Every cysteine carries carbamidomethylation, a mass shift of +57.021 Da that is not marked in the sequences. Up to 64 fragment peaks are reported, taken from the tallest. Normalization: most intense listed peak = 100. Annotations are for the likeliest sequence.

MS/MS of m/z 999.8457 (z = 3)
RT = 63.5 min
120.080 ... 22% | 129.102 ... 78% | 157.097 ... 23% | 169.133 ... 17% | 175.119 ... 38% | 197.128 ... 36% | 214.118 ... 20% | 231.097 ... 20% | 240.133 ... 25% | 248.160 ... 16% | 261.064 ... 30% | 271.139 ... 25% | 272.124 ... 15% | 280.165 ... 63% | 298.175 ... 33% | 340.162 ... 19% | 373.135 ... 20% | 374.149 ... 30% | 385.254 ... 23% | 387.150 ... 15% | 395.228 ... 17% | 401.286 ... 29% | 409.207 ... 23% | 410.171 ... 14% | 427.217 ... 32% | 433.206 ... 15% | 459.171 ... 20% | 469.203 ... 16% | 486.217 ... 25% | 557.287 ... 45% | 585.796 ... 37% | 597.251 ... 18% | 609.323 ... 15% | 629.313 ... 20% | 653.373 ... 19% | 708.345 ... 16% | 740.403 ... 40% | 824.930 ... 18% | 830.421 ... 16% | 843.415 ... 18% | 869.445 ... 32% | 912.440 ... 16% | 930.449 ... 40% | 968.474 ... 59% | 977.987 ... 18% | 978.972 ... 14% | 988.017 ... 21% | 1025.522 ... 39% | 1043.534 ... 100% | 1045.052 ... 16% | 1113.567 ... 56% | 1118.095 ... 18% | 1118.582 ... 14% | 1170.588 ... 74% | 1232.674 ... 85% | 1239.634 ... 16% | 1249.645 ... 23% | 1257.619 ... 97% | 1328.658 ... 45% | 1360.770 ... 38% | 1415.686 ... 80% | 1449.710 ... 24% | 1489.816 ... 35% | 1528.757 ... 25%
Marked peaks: {"y1 +R": 175.119, "y3 +LL": 401.286, "y5 +HD": 653.373, "y6 +S": 740.403, "y7 +E": 869.445, "y9 +PF": 1113.567, "y9 2+": 557.287, "y10 +G": 1170.588, "y10 2+": 585.796, "y11 +S": 1257.619, "y11 2+": 629.313, "y12 +A": 1328.658, "y13 +S": 1415.686, "y13 2+": 708.345, "y14 +L": 1528.757, "y18 2+": 977.987, "b2 +(+43.01)-GL": 214.118, "b3 +G": 271.139, "b8": 843.415, "b9 +S": 930.449, "b10 +I": 1043.534, "b4-H2O": 340.162, "b5-H2O": 469.203, "b9-H2O": 912.440, "b10-H2O": 1025.522, "int. PV-CO": 169.133, "int. PV": 197.128, "int. TE": 231.097, "int. SIP-H2O": 280.165, "int. SIP": 298.175, "int. PVTE": 427.217, "imm. F": 120.080}
First choice: (+43.01)-GLGSELKDSIPVTELSASGPFESHDLLR (very strong)
Molecular formula: C130H209N35O46
Monoisotopic mass: 2996.5091 Da
Share of listed intensity explained: 59%
Backbone bonds with an ion: 16 of 27
Source protein: Proteasome maturation protein (POMP, Q9Y244)
Taxon: Homo sapiens
Residues the ladder does not order: G1-L2, S4-D8, P11-E14, P20-F21, H24-D25

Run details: Sample species: Homo sapiens. Sample details: clinical group: histologically normal; time: fetal; material: testis; extract: basic reversed-phase peptide fractionation; method: basic reversed-phase fractionation, LTQ Orbitrap Elite; fraction: 12. For digestion, trypsin was used. These are HCD spectra.